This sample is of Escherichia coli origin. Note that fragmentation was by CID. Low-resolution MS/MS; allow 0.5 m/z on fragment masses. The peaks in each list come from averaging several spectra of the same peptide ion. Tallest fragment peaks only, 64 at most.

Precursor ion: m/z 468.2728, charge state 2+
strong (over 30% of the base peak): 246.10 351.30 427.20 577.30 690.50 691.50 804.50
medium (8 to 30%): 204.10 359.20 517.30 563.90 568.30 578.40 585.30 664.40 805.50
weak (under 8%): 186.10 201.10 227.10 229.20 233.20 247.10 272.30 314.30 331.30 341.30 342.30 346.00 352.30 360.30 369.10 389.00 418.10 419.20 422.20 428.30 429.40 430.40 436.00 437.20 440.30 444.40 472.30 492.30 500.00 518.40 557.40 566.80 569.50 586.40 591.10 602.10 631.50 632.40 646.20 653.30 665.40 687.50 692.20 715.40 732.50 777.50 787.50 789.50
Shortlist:
1) MNILLFGK	0.99
Mods: none
Chemical formula: C44H74N10O10S
Calculated mass: 934.5310 Da
Taxon: Escherichia coli
Order not shown by the fragments: none
Ion assignments:
- 690.50: y6
- 577.30: y5
- 246.10: b2
- 804.50: y7
- 691.50: y6 M+1
- 351.30: y3
- 359.20: b3
- 578.40: y5 M+1
- 805.50: y7 M+1
- 568.30: b5-NH3
- 585.30: b5
- 204.10: y2
- 715.40: b6-NH3
- 352.30: y3 M+1
- 732.50: b6
- 186.10: y2-H2O
- 787.50: y7-NH3
- 360.30: b3 M+1
- 789.50: b7
- 472.30: b4
- 586.40: b5 M+1